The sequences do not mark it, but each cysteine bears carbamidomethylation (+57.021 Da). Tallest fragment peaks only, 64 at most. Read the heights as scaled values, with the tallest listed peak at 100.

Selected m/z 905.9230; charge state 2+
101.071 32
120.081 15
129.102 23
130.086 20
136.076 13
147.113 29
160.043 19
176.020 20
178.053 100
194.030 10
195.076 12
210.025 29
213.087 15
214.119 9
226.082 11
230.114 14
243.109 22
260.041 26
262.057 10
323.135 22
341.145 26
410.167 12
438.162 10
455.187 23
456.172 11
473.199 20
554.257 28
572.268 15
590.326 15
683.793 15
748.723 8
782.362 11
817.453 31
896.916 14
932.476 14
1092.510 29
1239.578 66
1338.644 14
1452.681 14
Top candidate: ETQNVFCDNLSRAEK (0.99)
Mods: only the fixed ones
Formula: C74H119N23O28S
Error: -0.1 ppm
Intensity explained: 62%
Bond coverage: 8 of 14
Measured neutral mass: 1809.831 Da
Stretches of unproven order: E1-Q3, N9-L10, S11-E14
Fragment assignments:
101.071 32 Q immonium
120.081 15 F immonium
129.102 23 y1-H2O
130.086 20 y1-NH3
136.076 13 unknown
147.113 29 y1
160.043 19 unknown
176.020 20 unknown
178.053 100 unknown
194.030 10 unknown
195.076 12 unknown
210.025 29 unknown
213.087 15 b2-H2O
214.119 9 int(NV)
226.082 11 unknown
230.114 14 int(TQ)
243.109 22 int(QN)
260.041 26 unknown
262.057 10 unknown
323.135 22 unknown
341.145 26 b3-H2O
410.167 12 unknown
438.162 10 unknown
455.187 23 b4-H2O
456.172 11 b4-NH3
473.199 20 b4
554.257 28 b5-H2O
572.268 15 b5
590.326 15 y5
683.793 15 unknown
748.723 8 unknown
782.362 11 y13-NH3²⁺
817.453 31 y7
896.916 14 p-H2O²⁺
932.476 14 y8
1092.510 29 y9
1239.578 66 y10
1338.644 14 y11
1452.681 14 y12

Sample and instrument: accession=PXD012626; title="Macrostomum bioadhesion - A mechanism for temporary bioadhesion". Material from Macrostomum lignano was analysed. Experimental condition: strain: DV1; material: adhesive footprints. Protein cleavage by trypsin. MS/MS on Q Exactive, fragmentation by HCD.